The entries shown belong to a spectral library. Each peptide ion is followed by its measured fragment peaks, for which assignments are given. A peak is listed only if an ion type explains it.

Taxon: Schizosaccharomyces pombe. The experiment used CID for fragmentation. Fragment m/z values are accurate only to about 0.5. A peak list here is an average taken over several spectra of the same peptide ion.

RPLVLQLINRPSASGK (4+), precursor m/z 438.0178
820.70; 2 = b7+
707.60; 7 = b6+
586.10; 32 = y11++
579.40; 10 = b5+
522.00; 92 = y10++
467.50; 13 = b8++
465.50; 100 = y9++
411.00; 70 = b7++
409.00; 27 = y8++
391.20; 11 = y11+++
354.40; 37 = b6++
348.30; 12 = y10+++
254.30; 2 = b2+
Confidence in the match: 99%

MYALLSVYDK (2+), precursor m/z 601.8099
1071.40; 10 = y9+
909.60; 28 = y8+ M+1
908.40; 100 = y8+
837.50; 26 = y7+
820.30; 4 = y7-NH3+
725.40; 15 = y6+ M+1
724.30; 66 = y6+
611.30; 17 = y5+
593.10; 19 = b5+ M+1
592.20; 48 = b5+
524.30; 7 = y4+
479.20; 13 = b4+
451.00; 7 = a4+
425.30; 12 = y3+
295.00; 18 = b2+
267.20; 22 = a2+
Confidence in the match: 99%